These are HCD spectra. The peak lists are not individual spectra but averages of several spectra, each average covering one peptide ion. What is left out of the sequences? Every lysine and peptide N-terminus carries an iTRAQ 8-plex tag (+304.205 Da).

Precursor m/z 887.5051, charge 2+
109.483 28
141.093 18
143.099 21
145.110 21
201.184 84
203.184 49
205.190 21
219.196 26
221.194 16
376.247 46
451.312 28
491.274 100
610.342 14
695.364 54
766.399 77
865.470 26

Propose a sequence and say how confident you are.
ADFGAVMDVLK - high, 99%

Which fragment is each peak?
376.247 b1
451.312 y1
491.274 b2
610.342 a3
695.364 b4
766.399 b5
865.470 b6